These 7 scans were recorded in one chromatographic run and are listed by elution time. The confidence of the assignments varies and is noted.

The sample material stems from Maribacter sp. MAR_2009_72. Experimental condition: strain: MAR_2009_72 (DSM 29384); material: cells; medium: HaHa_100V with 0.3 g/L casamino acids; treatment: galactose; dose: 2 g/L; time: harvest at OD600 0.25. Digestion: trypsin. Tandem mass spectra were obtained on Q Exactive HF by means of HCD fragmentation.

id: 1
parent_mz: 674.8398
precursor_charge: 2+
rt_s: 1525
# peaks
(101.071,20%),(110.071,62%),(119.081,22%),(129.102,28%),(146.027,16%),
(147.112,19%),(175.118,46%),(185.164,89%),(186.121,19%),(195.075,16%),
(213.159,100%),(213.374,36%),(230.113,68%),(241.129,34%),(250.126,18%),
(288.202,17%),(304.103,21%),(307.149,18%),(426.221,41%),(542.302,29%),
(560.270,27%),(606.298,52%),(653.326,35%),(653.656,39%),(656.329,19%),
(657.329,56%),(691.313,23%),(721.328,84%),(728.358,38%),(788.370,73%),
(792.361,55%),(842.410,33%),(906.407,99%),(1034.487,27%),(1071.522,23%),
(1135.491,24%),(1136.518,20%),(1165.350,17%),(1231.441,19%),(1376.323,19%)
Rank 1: VLTQDANGNM(ox)IR via the M+1 peak [low, 55%]; else VLTQDAN(deam)GNM(ox)IR [low, 45%]
Fragment ions (best match): imm(Q) (101.071), y1 (175.118), a2 (185.164), b2 (213.159), y2 (288.202), y5-CH4SO (542.302), y5 (606.298), y8-CH4SO (842.410), y8 (906.407)

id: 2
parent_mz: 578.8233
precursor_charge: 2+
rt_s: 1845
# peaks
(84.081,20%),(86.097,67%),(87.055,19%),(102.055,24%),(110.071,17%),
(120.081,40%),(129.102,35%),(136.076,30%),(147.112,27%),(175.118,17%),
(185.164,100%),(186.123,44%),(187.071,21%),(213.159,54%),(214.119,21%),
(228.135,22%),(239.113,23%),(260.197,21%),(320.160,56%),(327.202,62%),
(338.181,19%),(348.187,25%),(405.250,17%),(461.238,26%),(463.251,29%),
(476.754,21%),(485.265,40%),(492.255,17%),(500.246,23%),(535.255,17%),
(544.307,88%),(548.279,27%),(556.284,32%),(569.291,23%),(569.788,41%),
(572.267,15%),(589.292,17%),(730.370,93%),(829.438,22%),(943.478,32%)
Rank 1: VLNVGEPVNSK via the M+1 peak [very high, 99%]
Chemical formula: C50H86N14O17; Residues whose order the peaks leave open: V1-L2, G5-E6, P7-V8, N9-S10
Fragment ions: imm(K-NH3) (84.081), imm(L/I) (86.097), imm(N) (87.055), imm(E) (102.055), y1-H2O (129.102), y1 (147.112), a2 (185.164), internal NV-CO (186.123), internal GE (187.071), b2 (213.159), internal NV (214.119), internal LN (228.135), b3 (327.202), y3 (348.187), y5 (544.307), y7 (730.370), y8 (829.438), y9 (943.478)

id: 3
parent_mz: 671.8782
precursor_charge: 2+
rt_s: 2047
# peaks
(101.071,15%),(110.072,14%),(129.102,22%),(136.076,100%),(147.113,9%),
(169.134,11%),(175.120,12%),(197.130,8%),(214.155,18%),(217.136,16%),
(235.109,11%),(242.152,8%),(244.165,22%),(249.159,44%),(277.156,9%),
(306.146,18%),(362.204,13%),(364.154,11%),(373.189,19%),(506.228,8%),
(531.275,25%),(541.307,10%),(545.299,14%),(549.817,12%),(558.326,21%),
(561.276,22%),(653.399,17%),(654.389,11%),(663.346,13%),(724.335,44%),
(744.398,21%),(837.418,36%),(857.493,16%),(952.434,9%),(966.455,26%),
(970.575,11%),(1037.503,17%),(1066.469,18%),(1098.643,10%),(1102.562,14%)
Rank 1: LMQLISE(me)RNPK [moderate, 80%]; else LMQLISER(me)NPK [very low, 5%]
Fragment ions (best match): imm(Q) (101.071), y1-H2O (129.102), y1 (147.113), a2 (217.136), y2 (244.165), b3 (373.189), y9-NH3++ (541.307), y9++ (549.817), y6 (744.398), y7 (857.493), y8 (970.575), y9 (1098.643)

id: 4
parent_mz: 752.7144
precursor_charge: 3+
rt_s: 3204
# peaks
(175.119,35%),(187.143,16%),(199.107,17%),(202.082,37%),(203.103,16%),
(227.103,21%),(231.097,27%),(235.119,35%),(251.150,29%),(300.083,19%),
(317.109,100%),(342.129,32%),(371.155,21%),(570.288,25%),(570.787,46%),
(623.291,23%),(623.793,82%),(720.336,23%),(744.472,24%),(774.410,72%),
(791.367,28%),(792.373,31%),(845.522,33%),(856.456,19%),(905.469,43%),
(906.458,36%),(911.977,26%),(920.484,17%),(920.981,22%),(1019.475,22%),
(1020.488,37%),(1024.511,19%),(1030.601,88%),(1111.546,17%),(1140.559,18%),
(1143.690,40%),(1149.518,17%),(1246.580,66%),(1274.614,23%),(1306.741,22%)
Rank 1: SNDVQEEFYLGQTSGAIIKR via the M+1 peak [very high, 98%]
Chemical formula: C98H155N27O34; Residues whose order the peaks leave open: S1-N2, E6-F8, G11-Q12, S14-K19
Fragment ions: y1 (175.119), b2 (202.082), b3-NH3 (300.083), b3 (317.109), y7 (744.472), y8 (845.522), y15++ (856.456), y16-NH3++ (911.977), y16++ (920.484), y16++ iso1 (920.981), y10 (1030.601), y11 (1143.690), y12 (1306.741)

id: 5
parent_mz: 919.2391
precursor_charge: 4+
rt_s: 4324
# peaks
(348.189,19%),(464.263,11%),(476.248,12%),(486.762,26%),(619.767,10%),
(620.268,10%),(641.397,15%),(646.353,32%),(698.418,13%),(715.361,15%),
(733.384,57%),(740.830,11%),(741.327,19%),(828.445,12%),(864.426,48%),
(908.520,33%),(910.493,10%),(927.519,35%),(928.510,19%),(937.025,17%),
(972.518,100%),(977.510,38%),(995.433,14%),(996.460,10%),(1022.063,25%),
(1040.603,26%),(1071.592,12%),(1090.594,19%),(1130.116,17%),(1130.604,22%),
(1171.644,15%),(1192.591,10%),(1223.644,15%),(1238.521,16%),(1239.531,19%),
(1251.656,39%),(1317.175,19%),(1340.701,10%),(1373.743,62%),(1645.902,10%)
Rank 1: IVKDELTQLMGGESEGINLSGKPSVILMSGLQGSGK via the M+1 peak [high, 90%]
Chemical formula: C157H270N42O54S2; Residues whose order the peaks leave open: I1-L6, T7-Q8, G11-E13, S14-E15, G16-I17, N18-L19, S20-K22, P23-V25, G30-L31, G33-K36
Fragment ions: y4 (348.189), b8++ (464.263), y5 (476.248), y7 (646.353), b6 (698.418), y8 (733.384), y9 (864.426), b8-NH3 (910.493), b8 (927.519), y19-NH3++ (928.510), y19++ (937.025), y10 (977.510), y21++ (1022.063), b9 (1040.603), y11 (1090.594), y23++ (1130.116), b10 (1171.644), y26++ (1251.656), y27++ (1317.175), y14 (1373.743), y17 (1645.902)

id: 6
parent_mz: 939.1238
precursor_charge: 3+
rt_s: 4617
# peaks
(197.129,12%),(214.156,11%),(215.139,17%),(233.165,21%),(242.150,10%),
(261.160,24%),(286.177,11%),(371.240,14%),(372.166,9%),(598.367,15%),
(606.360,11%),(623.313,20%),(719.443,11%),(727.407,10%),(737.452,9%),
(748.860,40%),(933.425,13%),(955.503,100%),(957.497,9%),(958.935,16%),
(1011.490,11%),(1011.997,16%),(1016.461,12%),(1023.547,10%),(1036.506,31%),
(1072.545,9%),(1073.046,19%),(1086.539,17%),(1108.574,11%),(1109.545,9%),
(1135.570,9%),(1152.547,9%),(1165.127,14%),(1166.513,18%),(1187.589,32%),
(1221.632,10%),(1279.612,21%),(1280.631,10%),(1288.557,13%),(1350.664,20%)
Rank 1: TIAFSASYEGPIEVYTMPMEGGLPVR [high, 90%]
Chemical formula: C127H195N29O39S2; Residues whose order the peaks leave open: T1-I2, F4-V14, P18-M19, G21-L23, P24-R26
Fragment ions: b2-H2O (197.129), b2 (215.139), b3 (286.177), y3 (371.240), y6 (598.367), y7 (727.407), y9 (955.503), y10 (1086.539), y11 (1187.589), y12 (1350.664)

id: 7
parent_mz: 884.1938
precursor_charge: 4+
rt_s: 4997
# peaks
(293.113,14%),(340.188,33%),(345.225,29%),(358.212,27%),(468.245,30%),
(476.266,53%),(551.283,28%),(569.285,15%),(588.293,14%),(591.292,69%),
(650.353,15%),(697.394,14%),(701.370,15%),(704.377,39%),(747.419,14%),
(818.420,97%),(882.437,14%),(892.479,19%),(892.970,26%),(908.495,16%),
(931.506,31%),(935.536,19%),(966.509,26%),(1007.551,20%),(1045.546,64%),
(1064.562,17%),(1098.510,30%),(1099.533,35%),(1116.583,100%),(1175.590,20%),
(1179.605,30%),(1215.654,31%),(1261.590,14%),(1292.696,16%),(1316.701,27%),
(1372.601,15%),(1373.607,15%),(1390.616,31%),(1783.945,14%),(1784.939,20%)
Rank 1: GLLGSQYYTDYEPLFPLEQTVANLNIDMIGR via the M+3 peak [high, 90%]; else GLLGSQYYTDYEPLFPLEQ(deam)TVANLNIDMIGR via the M+2 peak [very low, 10%]
Chemical formula: C160H244N38O50S; Residues whose order the peaks leave open: G1-Y8, T9-D10, Y11-E12, P13-F15, P16-Q19, I29-R31
Fragment ions (best match): internal YE (293.113), internal EPL (340.188), y3 (345.225), internal PLF (358.212), internal PLEQ (468.245), y4 (476.266), y5 (591.292), internal PLFPLE (697.394), b7-H2O (701.370), y6 (704.377), y7 (818.420), b8 (882.437), y16++ (892.479), y8 (931.506), y9 (1045.546), b10 (1098.510), y10 (1116.583), y11 (1215.654), y12 (1316.701), b12-H2O (1372.601), b12-H2O iso1 (1373.607), b12 (1390.616), y16 (1783.945), y16 iso1 (1784.939)